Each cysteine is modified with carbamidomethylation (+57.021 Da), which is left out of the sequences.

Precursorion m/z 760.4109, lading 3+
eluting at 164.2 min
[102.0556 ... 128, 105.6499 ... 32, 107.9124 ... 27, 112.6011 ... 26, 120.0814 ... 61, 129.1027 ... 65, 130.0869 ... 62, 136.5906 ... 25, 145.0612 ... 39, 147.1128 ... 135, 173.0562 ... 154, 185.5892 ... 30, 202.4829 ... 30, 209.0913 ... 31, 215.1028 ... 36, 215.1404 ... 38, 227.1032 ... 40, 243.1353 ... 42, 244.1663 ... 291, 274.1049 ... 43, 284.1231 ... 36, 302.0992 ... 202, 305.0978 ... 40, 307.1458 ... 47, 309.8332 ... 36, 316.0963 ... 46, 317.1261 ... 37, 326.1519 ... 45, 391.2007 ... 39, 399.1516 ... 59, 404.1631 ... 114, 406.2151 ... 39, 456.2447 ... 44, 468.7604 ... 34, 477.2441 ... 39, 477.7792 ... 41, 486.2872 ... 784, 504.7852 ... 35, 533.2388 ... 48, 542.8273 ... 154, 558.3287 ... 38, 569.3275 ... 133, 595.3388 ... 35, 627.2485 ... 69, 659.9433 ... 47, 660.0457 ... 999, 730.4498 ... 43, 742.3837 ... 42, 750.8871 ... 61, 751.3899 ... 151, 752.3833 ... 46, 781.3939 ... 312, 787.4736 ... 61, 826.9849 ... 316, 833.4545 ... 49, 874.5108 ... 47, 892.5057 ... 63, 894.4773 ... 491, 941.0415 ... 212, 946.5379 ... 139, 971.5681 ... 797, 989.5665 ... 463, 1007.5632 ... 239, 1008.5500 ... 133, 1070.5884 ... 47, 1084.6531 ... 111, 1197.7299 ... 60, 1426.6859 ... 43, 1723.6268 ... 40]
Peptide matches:
  DGEPPMPTTGVILPSGNTLRVK (99%)
PTMs: none
Monoisotopic mass: 2278.1991 Da
Share of listed intensity explained: 64%
Species: Homo sapiens
Peak labels: {"102.0556": "imm(E)", "129.1027": "y1-H2O", "130.0869": "y1-NH3", "145.0612": "a2", "147.1128": "y1", "173.0562": "b2", "209.0913": "EP-H2O internal", "215.1404": "TL internal", "227.1032": "EP internal", "274.1049": "a3", "284.1231": "GEP internal", "302.0992": "b3", "326.1519": "PPM internal", "399.1516": "b4", "456.2447": "PTTGV internal", "477.7792": "y9-NH3++", "486.2872": "y9++", "542.8273": "y10++", "569.3275": "PTTGVI internal", "627.2485": "b6", "660.0457": "y19+++", "730.4498": "y6", "787.4736": "y7", "826.9849": "y16++", "874.5108": "y8", "892.5057": "y17++", "941.0415": "y18++", "971.5681": "y9", "989.5665": "y19++", "1084.6531": "y10", "1197.7299": "y11"}

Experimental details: Organism of origin: Homo sapiens. The sample: material: colorectal tissue, microdissected cells (FFPE); clinical group: cancer. Protease: trypsin. Fragmentation used: HCD.